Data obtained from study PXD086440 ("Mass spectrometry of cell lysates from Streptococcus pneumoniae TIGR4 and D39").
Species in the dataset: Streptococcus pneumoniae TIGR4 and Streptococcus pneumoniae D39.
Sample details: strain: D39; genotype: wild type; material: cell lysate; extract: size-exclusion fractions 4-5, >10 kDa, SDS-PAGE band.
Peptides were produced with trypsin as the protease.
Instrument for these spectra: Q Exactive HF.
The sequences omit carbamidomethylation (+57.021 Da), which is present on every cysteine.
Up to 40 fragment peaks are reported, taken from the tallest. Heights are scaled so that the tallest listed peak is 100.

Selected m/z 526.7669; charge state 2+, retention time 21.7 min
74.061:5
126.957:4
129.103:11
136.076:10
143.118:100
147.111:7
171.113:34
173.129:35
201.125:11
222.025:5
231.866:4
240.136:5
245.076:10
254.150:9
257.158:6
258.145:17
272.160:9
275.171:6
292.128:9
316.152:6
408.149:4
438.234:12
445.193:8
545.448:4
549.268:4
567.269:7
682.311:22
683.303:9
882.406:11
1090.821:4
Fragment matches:
147.111  y1
275.171  y2
438.234  y3
567.269  y4
682.311  y5
882.406  y7
171.113  b2
272.160  b3
129.103  y1-H2O
257.158  y2-H2O
258.145  y2-NH3
549.268  y4-H2O
254.150  b3-H2O
143.118  a2
173.129  int(VT-CO)
201.125  int(VT)
245.076  int(DE)
292.128  int(YQ)
316.152  int(TVD)
445.193  int(TVDE)
74.061  Imm-T
136.076  Imm-Y
ID: AVTVDEYQK (firm, 99%)
Modifications: none
Error: +0.6 ppm
Intensity explained: 90%
Backbone bonds with an ion: 7 of 8
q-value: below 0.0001
Taxon: Streptococcus pneumoniae
Measured neutral mass: 1051.519 Da